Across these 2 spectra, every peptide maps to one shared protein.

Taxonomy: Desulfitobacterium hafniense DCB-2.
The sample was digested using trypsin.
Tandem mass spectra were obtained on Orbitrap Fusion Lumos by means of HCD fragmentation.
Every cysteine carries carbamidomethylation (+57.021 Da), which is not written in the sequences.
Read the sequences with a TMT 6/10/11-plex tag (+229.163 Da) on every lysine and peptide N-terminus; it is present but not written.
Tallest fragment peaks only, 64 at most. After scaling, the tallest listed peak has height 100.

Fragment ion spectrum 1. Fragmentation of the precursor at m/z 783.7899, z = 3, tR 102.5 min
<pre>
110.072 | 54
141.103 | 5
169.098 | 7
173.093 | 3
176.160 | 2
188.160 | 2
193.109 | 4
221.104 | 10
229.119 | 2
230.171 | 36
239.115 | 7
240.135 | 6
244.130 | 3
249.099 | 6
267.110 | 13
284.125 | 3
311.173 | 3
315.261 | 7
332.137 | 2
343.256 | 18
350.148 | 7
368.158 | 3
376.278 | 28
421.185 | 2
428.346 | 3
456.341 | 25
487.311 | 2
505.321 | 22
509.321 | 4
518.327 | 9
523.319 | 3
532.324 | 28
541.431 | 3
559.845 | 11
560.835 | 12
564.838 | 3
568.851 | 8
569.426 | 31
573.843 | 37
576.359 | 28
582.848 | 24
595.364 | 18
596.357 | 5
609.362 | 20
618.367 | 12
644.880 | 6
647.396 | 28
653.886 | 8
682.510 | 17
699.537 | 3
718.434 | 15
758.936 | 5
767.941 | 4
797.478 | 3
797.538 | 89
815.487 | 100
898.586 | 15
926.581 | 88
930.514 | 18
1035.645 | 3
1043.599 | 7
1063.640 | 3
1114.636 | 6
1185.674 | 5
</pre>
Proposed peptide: LLLLDEHTAALDPAAAEK, 99%
Peaks accounted for:
110.072,H immonium
141.103,int(PA-CO)
169.098,int(PA)
173.093,int(TA)
221.104,int(HT-H2O)
229.119,int(LD)
230.171,tag ion
239.115,int(HT)
240.135,int(PAA)
244.130,int(TAA)
249.099,int(EH-H2O)
267.110,int(EH)
284.125,int(DPA)
311.173,int(PAAA)
315.261,a1+
343.256,b1+
350.148,int(EHT-H2O)
368.158,int(EHT)
376.278,y1+
428.346,a2+
456.341,b2+
487.311,y2-H2O+
505.321,y2+
523.319,b7-H2O++
532.324,b7++
541.431,a3+
569.426,b3+
573.843,b8-H2O++
576.359,y3+
582.848,b8++
609.362,b9-H2O++
618.367,b9++
644.880,b10-H2O++
647.396,y4+
653.886,b10++
682.510,b4+
718.434,y5+
758.936,b12-H2O++
767.941,b12++
797.478,y6-H2O+
797.538,b5+
815.487,y6+
898.586,a6+
926.581,b6+
930.514,y7+
1035.645,a7+
1043.599,y8+
1063.640,b7+
1114.636,y9+
1185.674,y10+

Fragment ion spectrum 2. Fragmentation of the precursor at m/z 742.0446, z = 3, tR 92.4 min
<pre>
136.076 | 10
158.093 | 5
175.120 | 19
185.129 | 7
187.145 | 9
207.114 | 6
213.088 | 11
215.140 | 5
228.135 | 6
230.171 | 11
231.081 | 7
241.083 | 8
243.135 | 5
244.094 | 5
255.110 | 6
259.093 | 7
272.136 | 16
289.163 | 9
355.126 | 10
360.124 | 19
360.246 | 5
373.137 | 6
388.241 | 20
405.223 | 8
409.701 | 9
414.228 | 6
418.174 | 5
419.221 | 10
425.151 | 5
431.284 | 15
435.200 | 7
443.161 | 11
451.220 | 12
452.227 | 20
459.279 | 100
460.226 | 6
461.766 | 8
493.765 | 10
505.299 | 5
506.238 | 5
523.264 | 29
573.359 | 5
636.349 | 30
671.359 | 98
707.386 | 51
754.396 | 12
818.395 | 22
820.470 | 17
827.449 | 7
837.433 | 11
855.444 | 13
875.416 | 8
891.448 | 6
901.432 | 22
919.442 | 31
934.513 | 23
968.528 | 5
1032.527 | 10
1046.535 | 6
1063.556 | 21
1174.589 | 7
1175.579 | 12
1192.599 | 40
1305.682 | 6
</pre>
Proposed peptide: GTAPDM[Oxidation]TIEENLALAYNR, 99%
Peaks accounted for:
136.076,Y immonium
158.093,y1-NH3+
175.120,y1+
185.129,int(LA)
187.145,int(TI-CO)
213.088,int(PD)
215.140,int(TI)
228.135,int(NL)
230.171,tag ion
241.083,int(EE-H2O)
243.135,int(IE)
244.094,int(EN)
259.093,int(EE)
272.136,y2-NH3+
289.163,y2+
355.126,int(EEN-H2O)
360.124,int(PDM[Oxidation])
360.246,a2+
373.137,int(EEN)
388.241,b2+
431.284,a3+
435.200,y3-NH3+
452.227,y3+
459.279,b3+
506.238,y4-NH3+
523.264,y4+
636.349,y5+
671.359,b5+
707.386,y6+
754.396,b6-CH4SO+
818.395,b6+
820.470,y7+
855.444,b7-CH4SO+
891.448,a7+
901.432,b7-H2O+
919.442,b7+
934.513,y8+
968.528,b8-CH4SO+
1032.527,b8+
1046.535,y9-NH3+
1063.556,y9+
1174.589,y10-H2O+
1175.579,y10-NH3+
1192.599,y10+
1305.682,y11+

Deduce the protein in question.
ABC transporter related (Dhaf_1945, B8FR70).

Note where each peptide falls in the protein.
GTAPDMTIEENLALAYNR (92-109), LLLLDEHTAALDPAAAEK (169-186).

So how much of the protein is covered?
They cover 14% of the protein, 36 of its 264 residues.